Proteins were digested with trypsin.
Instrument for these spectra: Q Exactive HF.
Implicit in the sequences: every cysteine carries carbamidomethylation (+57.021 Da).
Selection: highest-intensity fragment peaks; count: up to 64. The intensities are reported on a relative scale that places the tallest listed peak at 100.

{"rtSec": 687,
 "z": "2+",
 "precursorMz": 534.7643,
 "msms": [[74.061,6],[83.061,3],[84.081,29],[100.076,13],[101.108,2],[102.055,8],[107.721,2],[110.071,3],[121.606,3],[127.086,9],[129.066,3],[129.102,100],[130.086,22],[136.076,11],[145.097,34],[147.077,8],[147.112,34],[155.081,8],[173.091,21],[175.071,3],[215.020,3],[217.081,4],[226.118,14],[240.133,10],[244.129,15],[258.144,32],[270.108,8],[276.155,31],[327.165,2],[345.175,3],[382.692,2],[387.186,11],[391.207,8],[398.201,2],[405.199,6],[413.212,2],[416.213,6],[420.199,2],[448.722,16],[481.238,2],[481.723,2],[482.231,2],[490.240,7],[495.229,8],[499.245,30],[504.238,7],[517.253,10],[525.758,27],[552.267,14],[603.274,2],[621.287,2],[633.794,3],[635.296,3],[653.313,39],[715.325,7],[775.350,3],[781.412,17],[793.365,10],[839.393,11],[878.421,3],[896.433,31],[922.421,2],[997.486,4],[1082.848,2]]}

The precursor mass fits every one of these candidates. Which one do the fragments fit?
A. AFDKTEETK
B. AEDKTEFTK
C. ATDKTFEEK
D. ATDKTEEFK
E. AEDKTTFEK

C, sequence ATDKTFEEK.

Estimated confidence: 99%
Matched peaks: 129.102 is y1-18 | 653.313 is y5 | 145.097 is a2 | 147.112 is y1 | 258.144 is y2-18 | 896.433 is y7 | 276.155 is y2 | 499.245 is y8^2 | 84.081 is immonium K-17 | 525.758 is p-18^2 | 130.086 is y1-17 | 173.091 is b2 | 781.412 is y6 | 448.722 is y7^2 | 244.129 is int. DK | 552.267 is y4 | 387.186 is y3-18 | 793.365 is b7 | 517.253 is b5 | 391.207 is y6^2 | 102.055 is immonium E | 270.108 is b3-18 | 155.081 is b2-18 | 490.240 is y8-18^2 | 405.199 is y3 | 74.061 is immonium T | 416.213 is b4 | 217.081 is int. TD | 997.486 is y8 | 345.175 is int. TDK | 878.421 is y7-18 | 775.350 is b7-18 | 635.296 is y5-18 | 327.165 is y5^2 | 382.692 is y6-17^2 | 922.421 is b8 | 398.201 is b4-18 | 101.108 is immonium K